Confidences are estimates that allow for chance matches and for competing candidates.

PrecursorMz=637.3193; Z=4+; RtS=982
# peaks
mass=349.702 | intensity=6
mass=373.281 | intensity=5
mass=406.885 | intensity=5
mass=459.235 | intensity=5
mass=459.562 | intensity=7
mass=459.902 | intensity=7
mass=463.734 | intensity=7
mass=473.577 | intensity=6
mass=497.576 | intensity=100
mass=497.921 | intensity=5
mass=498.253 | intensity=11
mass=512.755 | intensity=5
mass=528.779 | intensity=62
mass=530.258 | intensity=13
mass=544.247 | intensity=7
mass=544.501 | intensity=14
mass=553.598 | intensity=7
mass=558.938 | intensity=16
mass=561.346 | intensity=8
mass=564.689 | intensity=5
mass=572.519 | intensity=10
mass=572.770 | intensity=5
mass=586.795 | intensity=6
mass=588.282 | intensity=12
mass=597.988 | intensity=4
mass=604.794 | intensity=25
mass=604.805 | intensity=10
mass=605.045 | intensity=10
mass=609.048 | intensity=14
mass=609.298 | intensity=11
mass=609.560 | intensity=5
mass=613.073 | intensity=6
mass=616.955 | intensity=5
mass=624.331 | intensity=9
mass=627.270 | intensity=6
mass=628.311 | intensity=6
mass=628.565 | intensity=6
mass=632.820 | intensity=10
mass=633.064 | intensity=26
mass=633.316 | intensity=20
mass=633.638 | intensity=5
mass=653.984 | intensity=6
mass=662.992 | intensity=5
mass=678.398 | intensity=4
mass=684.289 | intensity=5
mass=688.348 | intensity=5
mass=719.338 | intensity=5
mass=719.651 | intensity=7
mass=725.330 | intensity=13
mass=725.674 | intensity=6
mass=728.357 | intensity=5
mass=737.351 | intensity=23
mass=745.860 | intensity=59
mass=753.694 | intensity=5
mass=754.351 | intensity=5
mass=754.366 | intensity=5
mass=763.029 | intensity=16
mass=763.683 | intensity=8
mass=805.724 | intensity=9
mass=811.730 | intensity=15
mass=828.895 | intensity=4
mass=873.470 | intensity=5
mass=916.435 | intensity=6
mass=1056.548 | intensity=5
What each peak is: y(3) at 373.28 | y(5) at 561.35 | y(6) 2+ at 349.70 | y(10) at 1056.55 | y(10) 2+ at 528.78 | b(7) at 873.47 | b(12) 2+ at 688.35 | b(12) 3+ at 459.24 | b(13) 2+ at 745.86 | b(13) 3+ at 497.58 | b(15) 3+ at 558.94 | b(17) 3+ at 616.96 | b(20) 3+ at 725.33 | b(21) 3+ at 763.03 | b(22) 3+ at 805.72 | b(13)-NH3 2+ at 737.35 | b(15)-H2O 2+ at 828.90 | b(17)-NH3 2+ at 916.44 | precursor-H2O 4+ at 632.82 | precursor-NH3 4+ at 633.06 | precursor-NH3 4+ 13C at 633.32
Proposed peptide: RGARERFSQSAEDPSSSHMGIKI (0.90)
Modifications: none | Elemental formula: C105H172N36O36S | Precursor mass error: +1.0 ppm | Explained intensity: 55% | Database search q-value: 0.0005 | Observed mass: 2545.248 Da | Order not shown by the fragments: R1-F7, S8-E12, P14-S15, M19-G20

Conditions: Species: Mus musculus. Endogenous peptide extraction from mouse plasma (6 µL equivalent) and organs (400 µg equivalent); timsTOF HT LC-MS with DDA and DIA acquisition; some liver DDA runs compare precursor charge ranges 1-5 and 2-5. Sample conditions: material: muscle; extract: endogenous peptide extract. No protease digestion was performed before the peptides were measured. Spectra from timsTOF HT.